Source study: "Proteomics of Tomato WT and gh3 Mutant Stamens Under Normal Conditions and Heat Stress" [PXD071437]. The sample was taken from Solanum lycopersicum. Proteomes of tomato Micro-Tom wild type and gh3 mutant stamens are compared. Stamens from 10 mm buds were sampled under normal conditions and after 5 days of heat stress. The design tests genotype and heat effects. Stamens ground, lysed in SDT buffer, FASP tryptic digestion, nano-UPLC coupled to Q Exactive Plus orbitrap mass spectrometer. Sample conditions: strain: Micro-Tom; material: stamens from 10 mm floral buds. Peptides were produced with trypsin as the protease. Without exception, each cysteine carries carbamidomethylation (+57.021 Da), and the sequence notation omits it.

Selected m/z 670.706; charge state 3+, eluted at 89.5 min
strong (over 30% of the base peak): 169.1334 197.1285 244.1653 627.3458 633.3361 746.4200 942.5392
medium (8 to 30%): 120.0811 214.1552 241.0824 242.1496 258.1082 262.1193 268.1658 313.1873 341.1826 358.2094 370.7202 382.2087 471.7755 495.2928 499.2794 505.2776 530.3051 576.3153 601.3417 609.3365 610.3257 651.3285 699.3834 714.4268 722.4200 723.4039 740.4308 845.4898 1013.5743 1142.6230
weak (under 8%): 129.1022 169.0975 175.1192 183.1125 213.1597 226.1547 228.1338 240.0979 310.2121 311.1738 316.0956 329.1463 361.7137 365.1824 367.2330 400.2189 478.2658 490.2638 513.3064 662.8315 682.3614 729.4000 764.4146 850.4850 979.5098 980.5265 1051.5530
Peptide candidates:
#1 QLASLNLQEAPVIGAFNPK (almost certain, 99%)
Modified residues: none; Calculated monoisotopic mass: 2009.0946 Da; Backbone bonds with an ion: 16 of 18; Order not shown by the fragments: Q1-L2, P18-K19
Fragment ions: 120.0811 = imm. F | 129.1022 = y1-H2O | 169.0975 = int AP | 169.1334 = int PV-CO | 197.1285 = int PV | 213.1597 = int VI | 214.1552 = a2 | 226.1547 = y2-H2O | 228.1338 = int LN | 240.0979 = int QE-H2O | 242.1496 = b2 | 244.1653 = y2 | 258.1082 = int QE | 262.1193 = int FN | 268.1658 = int APV | 310.2121 = int PVI | 313.1873 = b3 | 329.1463 = int QEA | 341.1826 = y3-NH3 | 358.2094 = y3 | 367.2330 = int PVIG | 382.2087 = b4-H2O | 400.2189 = b4 | 471.7755 = y9^2+ | 495.2928 = b5-H2O | 505.2776 = y4 | 513.3064 = b5 | 576.3153 = y5 | 609.3365 = b6-H2O | 610.3257 = b6-NH3 | 627.3458 = b6 | 633.3361 = y6 | 722.4200 = b7-H2O | 723.4039 = b7-NH3 | 729.4000 = y7-NH3 | 740.4308 = b7 | 746.4200 = y7 | 845.4898 = y8 | 850.4850 = b8-H2O | 942.5392 = y9 | 1013.5743 = y10 | 1051.5530 = b10-NH3 | 1142.6230 = y11